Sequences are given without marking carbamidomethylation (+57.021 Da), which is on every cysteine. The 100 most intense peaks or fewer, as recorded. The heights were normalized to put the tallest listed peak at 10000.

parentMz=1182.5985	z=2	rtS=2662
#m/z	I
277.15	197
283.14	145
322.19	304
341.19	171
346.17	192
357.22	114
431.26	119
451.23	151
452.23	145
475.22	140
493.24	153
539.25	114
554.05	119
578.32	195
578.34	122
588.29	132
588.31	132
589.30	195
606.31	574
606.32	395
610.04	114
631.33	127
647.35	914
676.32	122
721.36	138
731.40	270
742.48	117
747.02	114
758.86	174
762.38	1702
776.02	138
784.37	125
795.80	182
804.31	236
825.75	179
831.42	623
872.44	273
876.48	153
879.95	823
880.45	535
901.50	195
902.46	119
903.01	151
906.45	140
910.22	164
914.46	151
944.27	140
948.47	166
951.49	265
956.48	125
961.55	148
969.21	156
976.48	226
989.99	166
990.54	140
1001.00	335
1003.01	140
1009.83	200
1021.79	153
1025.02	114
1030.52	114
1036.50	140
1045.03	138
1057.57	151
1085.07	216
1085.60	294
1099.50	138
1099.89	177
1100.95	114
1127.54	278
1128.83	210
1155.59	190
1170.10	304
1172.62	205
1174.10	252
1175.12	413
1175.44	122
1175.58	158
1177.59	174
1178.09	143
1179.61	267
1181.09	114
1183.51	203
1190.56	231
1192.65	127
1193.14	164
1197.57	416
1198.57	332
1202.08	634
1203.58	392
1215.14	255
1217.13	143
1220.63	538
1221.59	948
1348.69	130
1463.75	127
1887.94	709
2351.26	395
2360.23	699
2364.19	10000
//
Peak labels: 322.19 (y2+), 451.23 (y3+), 647.35 (y5+), 762.38 (y6+), 1220.63 (y10+), 1348.69 (y11+), 879.95 (y15++), 1887.94 (y16+), 1001.00 (y17++), 277.15 (b2+), 606.31 (b5+), 831.42 (b7+), 902.46 (b8+), 346.17 (b3-H2O+), 588.29 (b5-H2O+), 1127.54 (b10-NH3+), 578.32 (a5+), 1174.10 (prec-NH3++), 2364.19 (prec+), 880.45 (y15++ iso1)
Suggested sequence: LYSIEPQANQPFTIDPVEFR
Match probability: 99%
Modified residues: none | Monoisotopic mass: 2363.1798 Da | Share of listed intensity explained: 53% | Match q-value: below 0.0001 | Precursor neutral mass: 2363.182 Da

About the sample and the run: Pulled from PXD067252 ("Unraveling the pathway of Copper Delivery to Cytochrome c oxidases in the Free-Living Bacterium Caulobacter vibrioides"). The origin of the sample is Caulobacter vibrioides NA1000. Experimental condition: strain: NA1000; material: whole cells. Peptides were produced with trypsin as the protease. The instrument was timsTOF Pro.